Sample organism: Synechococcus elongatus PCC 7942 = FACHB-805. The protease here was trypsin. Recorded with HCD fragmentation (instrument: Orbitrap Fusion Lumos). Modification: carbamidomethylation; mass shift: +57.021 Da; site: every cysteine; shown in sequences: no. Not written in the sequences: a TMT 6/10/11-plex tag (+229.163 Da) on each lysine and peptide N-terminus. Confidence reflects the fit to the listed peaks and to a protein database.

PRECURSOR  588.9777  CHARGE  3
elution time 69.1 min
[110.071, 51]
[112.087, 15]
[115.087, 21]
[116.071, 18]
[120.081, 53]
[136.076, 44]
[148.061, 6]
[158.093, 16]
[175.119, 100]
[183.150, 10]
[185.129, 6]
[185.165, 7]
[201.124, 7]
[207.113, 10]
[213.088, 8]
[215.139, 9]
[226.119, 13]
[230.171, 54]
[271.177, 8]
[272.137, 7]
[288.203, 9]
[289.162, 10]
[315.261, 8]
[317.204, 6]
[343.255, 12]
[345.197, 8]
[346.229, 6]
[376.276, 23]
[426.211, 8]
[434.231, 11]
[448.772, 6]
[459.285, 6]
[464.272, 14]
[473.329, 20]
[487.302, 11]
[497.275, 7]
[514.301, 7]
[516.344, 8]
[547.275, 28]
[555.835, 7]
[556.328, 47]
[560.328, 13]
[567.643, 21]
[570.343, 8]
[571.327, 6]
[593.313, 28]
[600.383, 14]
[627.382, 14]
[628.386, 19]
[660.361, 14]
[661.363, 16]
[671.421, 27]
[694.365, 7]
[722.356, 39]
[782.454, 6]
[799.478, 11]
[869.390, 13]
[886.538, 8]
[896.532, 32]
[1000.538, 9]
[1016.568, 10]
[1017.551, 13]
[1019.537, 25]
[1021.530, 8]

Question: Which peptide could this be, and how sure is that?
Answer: SFEEM(+15.99)PQAIQALR, 99%

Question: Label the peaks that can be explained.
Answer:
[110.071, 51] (unassigned)
[112.087, 15] (immonium R-NH3)
[115.087, 21] (unassigned)
[116.071, 18] (unassigned)
[120.081, 53] (immonium F)
[136.076, 44] (unassigned)
[148.061, 6] (unassigned)
[158.093, 16] (y1-NH3)
[175.119, 100] (y1)
[183.150, 10] (unassigned)
[185.129, 6] (unassigned)
[185.165, 7] (unassigned)
[201.124, 7] (unassigned)
[207.113, 10] (unassigned)
[213.088, 8] (unassigned)
[215.139, 9] (unassigned)
[226.119, 13] (unassigned)
[230.171, 54] (cleaved tag)
[271.177, 8] (y2-NH3)
[272.137, 7] (unassigned)
[288.203, 9] (y2)
[289.162, 10] (unassigned)
[315.261, 8] (unassigned)
[317.204, 6] (b1)
[343.255, 12] (unassigned)
[345.197, 8] (unassigned)
[346.229, 6] (unassigned)
[376.276, 23] (unassigned)
[426.211, 8] (unassigned)
[434.231, 11] (unassigned)
[448.772, 6] (y8++)
[459.285, 6] (unassigned)
[464.272, 14] (b2)
[473.329, 20] (unassigned)
[487.302, 11] (y4)
[497.275, 7] (unassigned)
[514.301, 7] (unassigned)
[516.344, 8] (unassigned)
[547.275, 28] (unassigned)
[555.835, 7] (unassigned)
[556.328, 47] (unassigned)
[560.328, 13] (unassigned)
[567.643, 21] (prec-CH4SO+++)
[570.343, 8] (unassigned)
[571.327, 6] (unassigned)
[593.313, 28] (b3)
[600.383, 14] (y5)
[627.382, 14] (unassigned)
[628.386, 19] (unassigned)
[660.361, 14] (unassigned)
[661.363, 16] (unassigned)
[671.421, 27] (y6)
[694.365, 7] (a4)
[722.356, 39] (b4)
[782.454, 6] (y7-NH3)
[799.478, 11] (y7)
[869.390, 13] (b5)
[886.538, 8] (unassigned)
[896.532, 32] (y8)
[1000.538, 9] (unassigned)
[1016.568, 10] (unassigned)
[1017.551, 13] (unassigned)
[1019.537, 25] (unassigned)
[1021.530, 8] (unassigned)

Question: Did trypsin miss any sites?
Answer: Count: 0.

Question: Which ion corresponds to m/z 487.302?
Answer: It is y4 at m/z 487.302: the last 4 residues (QALR), charge 1+.

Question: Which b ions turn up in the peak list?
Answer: b1, b2, b3, b4 and b5.

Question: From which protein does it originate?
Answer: Cell division protein SepF (sepF, Q31LI0), residues 85 to 97.